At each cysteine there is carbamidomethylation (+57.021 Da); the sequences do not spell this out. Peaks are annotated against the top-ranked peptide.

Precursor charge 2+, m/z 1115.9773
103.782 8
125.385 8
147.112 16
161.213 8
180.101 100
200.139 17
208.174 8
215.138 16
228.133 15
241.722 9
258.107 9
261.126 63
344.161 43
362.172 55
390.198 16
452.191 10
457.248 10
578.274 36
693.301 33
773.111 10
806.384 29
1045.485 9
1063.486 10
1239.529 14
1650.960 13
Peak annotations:
y1 147.112
y4 390.198
y6 578.274
y7 693.301
y8 806.384
y10 1063.486
b2 261.126
b3 362.172
y2-H2O 200.139
b3-H2O 344.161
b4-H2O 457.248
internal TI 215.138
internal QE 258.107
Matches: {"LM[+15.9949]TIMDSMNDQELDSTDGAK": 0.90}
PTMs: oxidation on M2
Chemical formula: C88H147N23O38S3
Error: -1.7 ppm
Cleavages seen: 8 of 19
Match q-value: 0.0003
Stretches of unproven order: L1-M2, I4-D10, Q11-E12, S15-T16, D17-A19

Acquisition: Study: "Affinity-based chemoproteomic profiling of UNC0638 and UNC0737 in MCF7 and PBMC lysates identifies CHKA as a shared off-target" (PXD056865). Sampled organism(s): Homo sapiens. Sample conditions: strain: peripheral blood mononuclear cells; material: whole cell lysate; extract: affinity pull-down on immobilised UNC0965 (biotinylated UNC0638). The protease used was trypsin. Which instrument? Q Exactive. Peaks come from MaxQuant's processed lists, in which most multiply charged fragments are given as 1+.